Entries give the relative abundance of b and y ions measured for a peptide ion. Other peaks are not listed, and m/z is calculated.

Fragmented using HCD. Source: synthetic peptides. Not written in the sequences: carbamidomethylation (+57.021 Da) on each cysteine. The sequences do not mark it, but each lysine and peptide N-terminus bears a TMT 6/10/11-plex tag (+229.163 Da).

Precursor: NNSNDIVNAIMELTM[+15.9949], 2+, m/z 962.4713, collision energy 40
<pre>
166.053/27 "y1";
267.101/31 "y2";
344.213/6 "b1";
380.185/3 "y3";
458.256/7 "b2";
545.288/5 "b3";
659.331/7 "b4";
774.358/100 "b5";
887.442/49 "b6";
986.510/19 "b7";
1100.553/20 "b8";
1171.590/16 "b9";
1284.675/2 "b10"
</pre>

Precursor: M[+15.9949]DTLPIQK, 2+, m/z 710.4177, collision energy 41
<pre>
357.739/2 "y4 2+";
376.276/39 "y1";
377.206/3 "b1";
492.233/7 "b2";
504.334/43 "y2";
593.280/10 "b3";
617.418/9 "y3";
706.364/6 "b4";
714.471/100 "y4";
827.555/21 "y5";
928.603/10 "y6";
1043.630/7 "y7"
</pre>

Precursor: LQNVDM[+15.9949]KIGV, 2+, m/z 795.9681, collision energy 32
<pre>
288.192/1 "y3";
343.254/80 "b1";
471.313/43 "b2";
585.356/27 "b3";
645.450/18 "y4";
652.376/45 "b7 2+";
684.424/25 "b4";
708.918/77 "b8 2+";
737.429/23 "b9 2+";
792.485/38 "y5";
799.451/100 "b5";
907.512/9 "y6";
946.487/4 "b6";
1006.580/2 "y7";
1120.623/6 "y8";
1248.682/8 "y9"
</pre>

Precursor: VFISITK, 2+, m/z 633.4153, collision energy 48
<pre>
329.239/100 "b1";
376.276/29 "y1";
476.307/56 "b2";
477.323/36 "y2";
589.391/17 "b3";
590.407/11 "y3";
676.423/18 "b4";
677.440/21 "y4";
789.507/2 "b5";
790.524/5 "y5";
937.592/5 "y6"
</pre>

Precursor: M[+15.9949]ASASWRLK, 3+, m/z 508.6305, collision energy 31
<pre>
245.184/8 "y2 2+";
323.234/5 "y3 2+";
376.276/100 "y1";
377.206/9 "b1";
416.274/18 "y4 2+";
448.243/4 "b2";
459.790/5 "y5 2+";
489.360/94 "y2";
495.308/26 "y6 2+";
518.266/32 "b7 2+";
535.275/8 "b3";
538.824/22 "y7 2+";
574.343/96 "y8 2+";
606.312/21 "b4";
693.344/34 "b5";
879.423/4 "b6"
</pre>